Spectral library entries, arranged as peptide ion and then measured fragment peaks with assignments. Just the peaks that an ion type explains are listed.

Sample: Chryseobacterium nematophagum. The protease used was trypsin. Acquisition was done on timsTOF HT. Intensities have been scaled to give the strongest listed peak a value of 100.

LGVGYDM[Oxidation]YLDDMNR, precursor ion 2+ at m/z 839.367
(327.203 3) b4, (420.204 4) y3, (462.269 2) a5, (490.271 3) b5, (535.228 5) y4
(539.218 1) internal-DM[Oxidation]YL, (605.293 3) b6, (650.258 18) y5, (688.334 2) b7-CH4SO, (763.342 14) y6
(782.825 7) y13²⁺, (830.363 5) prec-H2O²⁺, (915.393 2) b8, (926.405 11) y7, (1009.439 3) y8-CH4SO
(1073.440 11) y8, (1188.467 17) y9, (1351.528 9) y10, (1390.543 4) y11-H2O, (1408.554 21) y11
(1489.615 3) y12-H2O, (1507.621 18) y12, (1677.732 100) prec
Certainty: high, 99%

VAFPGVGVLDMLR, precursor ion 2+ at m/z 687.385
(302.152 1) internal-FPG, (410.242 2) internal-PGVGV, (419.247 2) y3, (471.261 1) y9-H2O²⁺, (534.268 2) y4
(553.309 2) b6-H2O, (571.328 6) b6, (602.331 20) y11²⁺, (647.352 6) y5, (746.422 4) y6
(803.442 29) y7, (902.506 2) y8, (959.532 15) y9, (1056.586 100) y10, (1203.662 28) y11
Certainty: high, 99%

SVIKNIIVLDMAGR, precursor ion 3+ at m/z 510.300
(303.179 8) y3, (328.189 3) internal-VLD, (434.219 37) y4, (469.313 11) internal-IKNI, (524.326 6) b5-H2O
(542.332 30) b5, (549.245 92) y5, (615.353 5) y11²⁺, (627.418 9) a6, (638.385 9) b6-NH3
(644.321 4) y6-H2O, (655.416 100) b6, (662.329 97) y6, (751.472 6) b7-NH3, (761.398 82) y7
(768.501 21) b7, (839.574 3) a8, (867.568 12) b8, (874.489 7) y8, (1101.623 4) y10
(1342.797 5) y12
Certainty: high, 99%